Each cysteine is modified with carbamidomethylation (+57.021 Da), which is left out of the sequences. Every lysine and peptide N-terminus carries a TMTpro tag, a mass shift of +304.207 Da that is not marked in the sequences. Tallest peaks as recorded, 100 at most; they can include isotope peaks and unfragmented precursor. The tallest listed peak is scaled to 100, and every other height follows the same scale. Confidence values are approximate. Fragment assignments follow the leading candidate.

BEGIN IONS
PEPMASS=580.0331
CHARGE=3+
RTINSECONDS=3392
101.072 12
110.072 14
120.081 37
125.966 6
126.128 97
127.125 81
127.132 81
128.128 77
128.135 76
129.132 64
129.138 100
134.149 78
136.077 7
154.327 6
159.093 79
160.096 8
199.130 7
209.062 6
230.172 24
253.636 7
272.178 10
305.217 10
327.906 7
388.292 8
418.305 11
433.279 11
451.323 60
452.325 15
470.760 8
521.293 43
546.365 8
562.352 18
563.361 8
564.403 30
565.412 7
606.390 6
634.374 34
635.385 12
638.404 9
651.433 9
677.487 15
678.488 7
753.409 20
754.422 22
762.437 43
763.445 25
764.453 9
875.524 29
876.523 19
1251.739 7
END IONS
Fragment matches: {"451.323": "y1 +K", "564.403": "y2 +L", "677.487": "y3 +L", "521.293": "b2 +SE", "634.374": "b3 +I", "762.437": "b4 +Q", "875.524": "b5 +L", "606.390": "a3", "101.072": "immonium Q", "159.093": "immonium W", "305.217": "whole tag", "126.128": "reporter ion", "127.125": "reporter ion", "127.132": "reporter ion", "128.128": "reporter ion", "128.135": "reporter ion", "129.132": "reporter ion", "129.138": "reporter ion", "134.149": "reporter ion", "160.096": "immonium W iso1", "452.325": "y1 iso1", "678.488": "y3 iso1", "763.445": "b4 iso1", "764.453": "b4 iso2", "876.523": "b5 iso1"}
Possible identities:
1. SEIQLWLLK	99%
Elemental formula: C70[13C]14H138N14[15N]4O20
Monoisotopic mass: 1737.0686 Da
Bond coverage: 7 of 8
Source protein: Nuclear receptor coactivator 7 (Ncoa7, Q6DFV7)
Organism: Mus musculus

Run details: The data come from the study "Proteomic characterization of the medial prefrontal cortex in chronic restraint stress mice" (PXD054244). The sample under study is from Mus musculus. Experimental condition: material: medial prefrontal cortex. The proteins were cleaved with trypsin. Spectra were acquired on Orbitrap Fusion Lumos.